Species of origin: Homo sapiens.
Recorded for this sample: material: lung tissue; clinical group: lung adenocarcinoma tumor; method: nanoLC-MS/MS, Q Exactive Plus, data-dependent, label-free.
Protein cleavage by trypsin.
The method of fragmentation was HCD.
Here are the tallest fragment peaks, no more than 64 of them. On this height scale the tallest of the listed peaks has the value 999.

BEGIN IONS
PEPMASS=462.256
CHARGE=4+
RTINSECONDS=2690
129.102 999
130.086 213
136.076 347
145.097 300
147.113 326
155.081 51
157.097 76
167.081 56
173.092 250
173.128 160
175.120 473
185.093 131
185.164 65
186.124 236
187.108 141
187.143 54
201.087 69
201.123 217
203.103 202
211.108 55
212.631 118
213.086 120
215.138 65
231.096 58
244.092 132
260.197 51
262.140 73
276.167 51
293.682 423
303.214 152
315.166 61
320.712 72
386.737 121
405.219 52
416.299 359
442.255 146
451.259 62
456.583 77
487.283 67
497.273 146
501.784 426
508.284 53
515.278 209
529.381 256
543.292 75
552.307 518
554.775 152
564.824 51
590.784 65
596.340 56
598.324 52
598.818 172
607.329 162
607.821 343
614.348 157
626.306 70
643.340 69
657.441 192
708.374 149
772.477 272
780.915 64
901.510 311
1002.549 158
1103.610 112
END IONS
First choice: VGKETVQTTEDQILKR picked at isotope +1 - 0.90
Theoretical neutral mass: 1844.0003 Da
Matched intensity: 65%
Backbone bonds with an ion: 13 of 15
Protein's organism: Homo sapiens
Order not fixed by the main ion series: V1-G2, E4-T5
Peaks accounted for: 129.102 = a(2), 552.307 = y(9)^2+, 175.120 = y(1), 501.784 = y(8)^2+, 416.299 = y(3), 607.821 = y(10)-NH3^2+, 901.510 = y(7), 772.477 = y(6), 529.381 = y(4), 186.124 = internal-GK, 201.123 = internal-TV, 515.278 = b(5), 203.103 = internal-TT, 657.441 = y(5), 607.329 = y(10)-H2O^2+, 173.128 = internal-TV-CO, 1002.549 = y(8), 614.348 = b(6), 303.214 = y(2), 442.255 = y(7)-H2O^2+, 497.273 = b(5)-H2O, 244.092 = internal-DQ, 185.093 = internal-TT-H2O, 386.737 = y(6)^2+, 213.086 = internal-ET-H2O, 1103.610 = y(9), 157.097 = b(2), 320.712 = y(5)-NH3^2+, 780.915 = y(13)^2+, 451.259 = y(7)^2+, 315.166 = internal-GKE, 231.096 = internal-ET, 596.340 = b(6)-H2O